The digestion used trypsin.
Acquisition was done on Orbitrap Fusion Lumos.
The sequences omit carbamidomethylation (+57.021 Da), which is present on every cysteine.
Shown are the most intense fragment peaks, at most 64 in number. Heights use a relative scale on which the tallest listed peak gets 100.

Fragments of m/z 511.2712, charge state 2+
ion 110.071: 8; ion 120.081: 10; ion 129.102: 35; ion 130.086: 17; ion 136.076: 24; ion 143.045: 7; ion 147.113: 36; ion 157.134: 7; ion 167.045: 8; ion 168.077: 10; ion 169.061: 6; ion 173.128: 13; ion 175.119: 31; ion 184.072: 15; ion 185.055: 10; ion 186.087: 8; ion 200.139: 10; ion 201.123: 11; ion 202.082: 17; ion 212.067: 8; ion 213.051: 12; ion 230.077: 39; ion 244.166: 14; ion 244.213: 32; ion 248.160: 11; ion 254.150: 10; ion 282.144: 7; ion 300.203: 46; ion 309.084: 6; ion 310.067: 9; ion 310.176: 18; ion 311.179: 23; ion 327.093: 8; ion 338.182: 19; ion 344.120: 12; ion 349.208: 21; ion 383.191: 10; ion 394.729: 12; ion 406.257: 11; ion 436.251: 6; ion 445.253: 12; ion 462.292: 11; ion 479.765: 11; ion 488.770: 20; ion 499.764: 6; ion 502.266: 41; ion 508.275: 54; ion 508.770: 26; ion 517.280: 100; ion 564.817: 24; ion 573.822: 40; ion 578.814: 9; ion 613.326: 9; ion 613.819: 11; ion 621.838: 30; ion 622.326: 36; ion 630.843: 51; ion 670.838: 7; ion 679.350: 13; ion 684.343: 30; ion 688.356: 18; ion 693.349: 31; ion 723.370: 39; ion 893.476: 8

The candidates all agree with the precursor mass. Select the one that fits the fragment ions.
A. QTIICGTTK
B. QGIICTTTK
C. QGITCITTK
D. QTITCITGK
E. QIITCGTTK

(C)

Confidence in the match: near certain
Labelled peaks: 502.27: p-H2O^2, 723.37: y(6), 622.33: y(5), 147.11: y(1), 129.10: y(1)-H2O, 349.21: y(3), 130.09: y(1)-NH3, 248.16: y(2), 462.29: y(4), 383.19: b(4)-NH3, 168.08: b(2)-H2O, 893.48: y(8), 186.09: b(2), 282.14: b(3)-NH3, 169.06: b(2)-NH3